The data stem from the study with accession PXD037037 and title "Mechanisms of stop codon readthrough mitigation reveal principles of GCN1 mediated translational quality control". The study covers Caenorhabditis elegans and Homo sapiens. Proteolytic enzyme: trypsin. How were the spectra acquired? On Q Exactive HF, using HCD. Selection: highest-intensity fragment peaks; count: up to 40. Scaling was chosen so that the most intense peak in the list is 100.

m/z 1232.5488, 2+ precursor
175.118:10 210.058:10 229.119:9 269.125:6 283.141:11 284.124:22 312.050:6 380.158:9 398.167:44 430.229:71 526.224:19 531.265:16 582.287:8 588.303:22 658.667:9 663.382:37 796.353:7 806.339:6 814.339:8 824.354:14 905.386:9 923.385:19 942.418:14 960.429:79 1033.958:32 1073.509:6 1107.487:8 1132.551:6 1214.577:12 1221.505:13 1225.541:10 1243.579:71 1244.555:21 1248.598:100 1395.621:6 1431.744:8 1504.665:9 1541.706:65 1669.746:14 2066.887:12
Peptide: GGPGEPGQDGAP[+15.9949]GQP[+15.9949]GLP[+15.9949]GSDGTPGEK (40%)
Observed mass: 2463.083 Da
Peaks accounted for: 960.429 y10, 430.229 y4, 1243.579 y13, 1541.706 y16, 398.167 b5, 1033.958 y22++, 588.303 y6, 284.124 int PGE, 526.224 int PGQDGA, 923.385 b11, 942.418 y10-H2O, 1221.505 b14, 283.141 int PGQ, 1504.665 b17, 380.158 b5-H2O, 582.287 int P[+15.9949]GQP[+15.9949]GL, 269.125 b4, 1073.509 y11